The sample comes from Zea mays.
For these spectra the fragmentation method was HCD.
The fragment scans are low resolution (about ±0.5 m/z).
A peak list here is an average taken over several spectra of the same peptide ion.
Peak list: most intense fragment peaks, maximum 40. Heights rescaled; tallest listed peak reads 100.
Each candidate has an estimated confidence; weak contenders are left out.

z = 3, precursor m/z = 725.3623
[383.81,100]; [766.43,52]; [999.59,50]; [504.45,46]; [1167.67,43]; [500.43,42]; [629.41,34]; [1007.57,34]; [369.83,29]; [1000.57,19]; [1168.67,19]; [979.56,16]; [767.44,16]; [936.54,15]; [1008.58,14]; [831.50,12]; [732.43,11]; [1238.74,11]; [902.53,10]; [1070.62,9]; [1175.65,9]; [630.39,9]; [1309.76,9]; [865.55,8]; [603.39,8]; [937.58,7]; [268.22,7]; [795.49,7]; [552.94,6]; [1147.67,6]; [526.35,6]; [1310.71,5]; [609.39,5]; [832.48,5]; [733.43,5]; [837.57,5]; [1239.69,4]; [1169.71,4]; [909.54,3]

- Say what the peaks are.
  y5 603.39, y6 +E 732.43, y7 +V 831.50, y8 +A 902.53, y9 +P 999.59, y10 +A 1070.62, y11 +P 1167.67, y12 +A 1238.74, y13 +A 1309.76, b5 629.41, b6 +H 766.43, b6++ 383.81, b7 +V 865.55, b8 +A 936.54, b9 +A 1007.57, b9++ 504.45, b10++ +P 552.94, b11 +A 1175.65, a7 837.57, a9 979.56, a11 1147.67, b4 or y9++ 500.43, b5 13C 630.39, y6 13C 733.43, b6 13C 767.44, y7 13C 832.48, b8 13C 937.58, y9 13C 1000.57, b9 13C 1008.58, y11 13C 1168.67, y12 13C 1239.69, y13 13C 1310.71

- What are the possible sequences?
  [Acetyl]-ATREEHVAAPAPAVEETPEK (0.99)

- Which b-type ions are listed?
  b5, b6, b7, b8, b9, b10 and b11.

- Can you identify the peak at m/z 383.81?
  The ion observed at m/z 383.81 is b6++. It represents the first 6 residues (ATREEH), charge 2+.

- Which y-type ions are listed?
  y5, y6, y7, y8, y9, y10, y11, y12 and y13.